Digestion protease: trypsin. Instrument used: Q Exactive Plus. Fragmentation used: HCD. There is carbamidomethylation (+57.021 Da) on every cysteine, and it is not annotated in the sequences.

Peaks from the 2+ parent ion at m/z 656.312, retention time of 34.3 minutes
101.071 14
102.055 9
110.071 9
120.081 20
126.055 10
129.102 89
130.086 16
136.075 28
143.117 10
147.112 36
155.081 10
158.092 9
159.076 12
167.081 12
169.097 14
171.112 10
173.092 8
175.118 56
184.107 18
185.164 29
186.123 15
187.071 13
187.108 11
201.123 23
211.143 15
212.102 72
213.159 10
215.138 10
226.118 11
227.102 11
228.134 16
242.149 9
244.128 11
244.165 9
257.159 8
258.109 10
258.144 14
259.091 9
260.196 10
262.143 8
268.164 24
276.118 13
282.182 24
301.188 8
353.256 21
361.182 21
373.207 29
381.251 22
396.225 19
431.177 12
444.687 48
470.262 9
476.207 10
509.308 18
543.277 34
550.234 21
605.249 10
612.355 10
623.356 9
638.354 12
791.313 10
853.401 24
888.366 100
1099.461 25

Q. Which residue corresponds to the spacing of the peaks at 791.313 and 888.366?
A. The match is proline (P): gap 97.053, residue mass 97.053.

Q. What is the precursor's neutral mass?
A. 1310.609 Da. Working: subtract the proton mass 1.00728 from the m/z, then multiply by 2.

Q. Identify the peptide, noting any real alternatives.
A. LVPNPGQ(deam)EDADR (0.95)

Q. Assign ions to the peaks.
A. imm. E 102.055, y1-NH3 158.092, y1 175.118, a2 185.164, b2 213.159, y3 361.182, y8++ 444.687, y4 476.207, y10++ 550.234, y5 605.249, y7 791.313, y8 888.366, y10 1099.461

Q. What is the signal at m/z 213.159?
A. The ion b2 accounts for m/z 213.159: the first 2 residues (LV), charge 1+.